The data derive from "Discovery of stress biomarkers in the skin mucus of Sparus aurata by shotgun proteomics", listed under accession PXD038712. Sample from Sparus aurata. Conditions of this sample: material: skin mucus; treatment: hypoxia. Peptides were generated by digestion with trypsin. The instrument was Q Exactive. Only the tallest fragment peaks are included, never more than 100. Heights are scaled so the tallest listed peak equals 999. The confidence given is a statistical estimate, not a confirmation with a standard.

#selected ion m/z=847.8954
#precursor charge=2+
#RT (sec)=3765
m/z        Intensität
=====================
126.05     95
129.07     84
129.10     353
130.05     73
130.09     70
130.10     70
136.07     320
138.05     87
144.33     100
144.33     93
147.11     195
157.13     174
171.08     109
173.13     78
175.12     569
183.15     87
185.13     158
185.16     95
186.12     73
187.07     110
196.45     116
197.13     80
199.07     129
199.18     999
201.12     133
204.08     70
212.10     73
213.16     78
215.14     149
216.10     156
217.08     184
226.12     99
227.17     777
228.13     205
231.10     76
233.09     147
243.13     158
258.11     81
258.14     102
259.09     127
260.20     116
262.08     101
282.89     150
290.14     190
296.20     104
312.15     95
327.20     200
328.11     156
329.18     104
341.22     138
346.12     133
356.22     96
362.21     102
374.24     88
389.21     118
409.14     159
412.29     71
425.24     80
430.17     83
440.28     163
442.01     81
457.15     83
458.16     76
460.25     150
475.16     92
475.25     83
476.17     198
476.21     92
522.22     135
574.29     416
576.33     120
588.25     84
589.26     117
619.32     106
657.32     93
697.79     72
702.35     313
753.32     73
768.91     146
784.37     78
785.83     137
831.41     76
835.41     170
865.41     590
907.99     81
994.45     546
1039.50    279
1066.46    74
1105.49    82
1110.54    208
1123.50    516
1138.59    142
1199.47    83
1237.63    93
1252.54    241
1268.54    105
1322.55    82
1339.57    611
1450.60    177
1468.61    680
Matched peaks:
136.07,immonium Y
175.12,y1
199.07,ES-H2O internal
199.18,a2
215.14,LE-CO internal
217.08,ES internal
227.17,b2
231.10,EE-CO internal
243.13,LE internal
259.09,EE internal
290.14,y2
328.11,ESE-H2O internal
346.12,ESE internal
356.22,b3
389.21,y3
425.24,b4-H2O
460.25,y4
475.16,ESEE internal
574.29,y5
702.35,y6
865.41,y7
994.45,y8
1105.49,y9-H2O
1123.50,y9
1252.54,y10
1322.55,y11-NH3
1339.57,y11
1450.60,y12-H2O
1468.61,y12
Proposed peptides: {"ILESEEEYQNAVDR": 0.99}
Mods: none
Molecular formula: C71H111N19O29
Precursor error: -1.9 ppm
Share of listed intensity explained: 52%
Bond coverage: 12 of 13
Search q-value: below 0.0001
Taxon: Sparus aurata
Observed mass: 1693.776 Da
Order taken from the database: none